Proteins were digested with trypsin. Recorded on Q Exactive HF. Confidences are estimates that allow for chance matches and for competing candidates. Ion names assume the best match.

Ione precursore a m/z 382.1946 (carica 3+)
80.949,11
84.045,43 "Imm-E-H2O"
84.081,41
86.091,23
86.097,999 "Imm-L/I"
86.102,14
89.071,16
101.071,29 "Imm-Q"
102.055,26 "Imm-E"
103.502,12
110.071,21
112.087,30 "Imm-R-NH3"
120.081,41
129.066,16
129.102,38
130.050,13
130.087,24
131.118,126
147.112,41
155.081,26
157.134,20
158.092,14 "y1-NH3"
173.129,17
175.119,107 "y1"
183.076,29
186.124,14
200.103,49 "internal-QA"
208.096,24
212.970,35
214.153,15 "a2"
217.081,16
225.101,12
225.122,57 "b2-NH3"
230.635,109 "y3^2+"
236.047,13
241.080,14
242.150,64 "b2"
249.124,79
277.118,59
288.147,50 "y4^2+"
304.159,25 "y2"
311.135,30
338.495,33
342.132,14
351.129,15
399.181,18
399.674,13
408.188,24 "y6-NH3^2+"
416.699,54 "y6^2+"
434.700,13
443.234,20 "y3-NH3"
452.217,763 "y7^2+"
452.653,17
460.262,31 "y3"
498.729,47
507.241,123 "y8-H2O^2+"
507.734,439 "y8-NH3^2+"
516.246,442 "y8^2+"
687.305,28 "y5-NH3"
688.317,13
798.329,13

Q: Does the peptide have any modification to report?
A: Nope.

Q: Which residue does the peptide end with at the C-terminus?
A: Arginine, i.e. R.

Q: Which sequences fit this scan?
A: IQAQEDRER
Probability: 0.99

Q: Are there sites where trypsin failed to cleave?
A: The number of missed sites is 1: after R7.